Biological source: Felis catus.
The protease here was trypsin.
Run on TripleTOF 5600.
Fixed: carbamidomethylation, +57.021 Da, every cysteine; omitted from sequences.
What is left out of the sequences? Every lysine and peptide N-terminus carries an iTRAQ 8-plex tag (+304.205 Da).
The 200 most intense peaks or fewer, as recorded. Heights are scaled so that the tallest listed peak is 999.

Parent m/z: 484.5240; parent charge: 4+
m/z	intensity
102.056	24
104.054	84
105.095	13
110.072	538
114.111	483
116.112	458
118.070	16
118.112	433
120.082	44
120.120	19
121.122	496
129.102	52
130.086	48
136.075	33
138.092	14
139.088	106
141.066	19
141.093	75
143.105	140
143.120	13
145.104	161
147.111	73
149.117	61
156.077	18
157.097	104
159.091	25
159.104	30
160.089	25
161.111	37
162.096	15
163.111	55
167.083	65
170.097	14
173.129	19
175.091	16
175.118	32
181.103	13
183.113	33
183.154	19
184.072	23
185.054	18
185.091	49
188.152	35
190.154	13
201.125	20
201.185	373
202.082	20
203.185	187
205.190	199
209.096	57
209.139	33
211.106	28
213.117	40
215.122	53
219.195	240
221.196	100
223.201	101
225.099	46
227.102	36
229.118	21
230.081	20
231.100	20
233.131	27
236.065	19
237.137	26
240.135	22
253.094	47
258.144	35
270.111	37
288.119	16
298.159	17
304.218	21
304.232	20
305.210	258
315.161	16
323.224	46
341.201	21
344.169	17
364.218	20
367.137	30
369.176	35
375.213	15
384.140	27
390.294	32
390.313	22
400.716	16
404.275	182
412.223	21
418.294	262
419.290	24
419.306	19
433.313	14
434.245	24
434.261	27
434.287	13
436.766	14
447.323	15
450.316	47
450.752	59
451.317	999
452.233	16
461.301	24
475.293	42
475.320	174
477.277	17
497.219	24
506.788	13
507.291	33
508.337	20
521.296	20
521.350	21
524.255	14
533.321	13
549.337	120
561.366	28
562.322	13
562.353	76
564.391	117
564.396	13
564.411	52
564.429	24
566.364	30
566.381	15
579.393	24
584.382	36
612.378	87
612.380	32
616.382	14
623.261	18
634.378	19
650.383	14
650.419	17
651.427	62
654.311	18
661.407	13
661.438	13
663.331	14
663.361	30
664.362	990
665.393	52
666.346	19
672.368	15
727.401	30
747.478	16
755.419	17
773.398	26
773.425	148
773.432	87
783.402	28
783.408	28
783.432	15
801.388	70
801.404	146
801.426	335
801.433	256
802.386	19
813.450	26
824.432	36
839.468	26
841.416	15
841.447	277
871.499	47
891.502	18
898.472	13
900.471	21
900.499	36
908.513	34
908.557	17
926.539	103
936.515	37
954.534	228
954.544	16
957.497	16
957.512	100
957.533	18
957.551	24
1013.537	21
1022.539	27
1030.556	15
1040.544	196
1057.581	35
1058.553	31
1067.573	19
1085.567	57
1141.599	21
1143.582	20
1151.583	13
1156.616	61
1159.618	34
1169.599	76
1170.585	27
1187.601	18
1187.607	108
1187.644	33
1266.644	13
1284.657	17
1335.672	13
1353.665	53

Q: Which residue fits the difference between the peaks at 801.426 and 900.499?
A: A difference of 99.073 is observed; it matches valine (V), residue mass 99.068.

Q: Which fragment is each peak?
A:
102.056 immonium E
104.054 immonium M
110.072 immonium H
114.111 tag reporter
116.112 tag reporter
118.112 tag reporter
120.120 tag reporter
121.122 tag reporter
129.102 int VG-CO
157.097 int VG
167.083 int PS-H2O
173.129 int SI-CO
183.113 int SI-H2O
185.091 int PS
201.125 int SI
225.099 int DH-CO
227.102 int EP
240.135 int VGT-H2O
253.094 int DH
258.144 int VGT
270.111 int GTE-H2O
288.119 int GTE
305.210 tag ion
390.294 a(1)
418.294 b(1)
434.287 y(1)-NH3
450.752 b(5)²⁺
451.317 y(1)
521.350 a(2)
549.337 b(2)
564.411 y(2)
651.427 y(3)
664.362 b(3)
773.425 a(4)
783.408 b(4)-H2O
801.426 b(4)
900.499 b(5)
957.512 b(6)
1040.544 b(7)-H2O
1058.553 b(7)
1169.599 b(8)-H2O
1187.607 b(8)
1266.644 b(9)-H2O
1284.657 b(9)
1353.665 b(10)-H2O

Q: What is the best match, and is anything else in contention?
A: LMDHVGTEPSIK
Certainty: high
Alternatives: none

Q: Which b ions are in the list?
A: b1, b2, b3, b4, b5, b6, b7, b8 and b9.

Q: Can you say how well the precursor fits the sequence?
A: The theoretical value, m/z 484.5262, yields a relative error of -4.5 ppm.